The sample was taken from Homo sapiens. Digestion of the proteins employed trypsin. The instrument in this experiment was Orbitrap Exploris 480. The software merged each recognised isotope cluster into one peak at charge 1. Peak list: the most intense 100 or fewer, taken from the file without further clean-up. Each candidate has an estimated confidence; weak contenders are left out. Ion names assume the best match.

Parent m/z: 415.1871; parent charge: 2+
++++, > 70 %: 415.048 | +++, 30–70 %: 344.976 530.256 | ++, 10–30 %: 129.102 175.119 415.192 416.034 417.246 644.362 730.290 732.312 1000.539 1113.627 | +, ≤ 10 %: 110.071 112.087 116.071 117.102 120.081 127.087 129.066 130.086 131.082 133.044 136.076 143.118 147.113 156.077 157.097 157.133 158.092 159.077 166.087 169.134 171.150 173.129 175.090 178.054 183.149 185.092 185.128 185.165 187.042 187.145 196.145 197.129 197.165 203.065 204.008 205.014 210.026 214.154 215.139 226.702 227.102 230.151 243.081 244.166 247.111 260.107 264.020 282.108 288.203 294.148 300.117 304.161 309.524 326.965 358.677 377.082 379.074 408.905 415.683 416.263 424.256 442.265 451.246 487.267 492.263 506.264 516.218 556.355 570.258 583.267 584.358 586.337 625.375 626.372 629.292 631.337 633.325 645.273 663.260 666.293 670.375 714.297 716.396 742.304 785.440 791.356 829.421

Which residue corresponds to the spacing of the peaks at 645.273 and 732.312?
gap=87.039; residue=serine (S); residue mass=87.032

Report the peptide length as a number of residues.
Length: 7 residues.

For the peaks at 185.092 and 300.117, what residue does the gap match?
A residue mass of 115.027, that of aspartate (D), matches the observed gap of 115.025.

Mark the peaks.
- 175.119: y(1) +R
- 304.161: y(2) +E
- 530.256: y(4) +PE
- 645.273: y(5) +D
- 732.312: y(6) +S
- 185.092: b(2) +PS
- 300.117: b(3) +D
- 158.092: y(1)-NH3
- 415.192: y(3)-H2O
- 714.297: y(6)-H2O
- 282.108: b(3)-H2O
- 157.097: a(2)
- 112.087: imm R-NH3

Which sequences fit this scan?
#1 PSDPEER - 0.98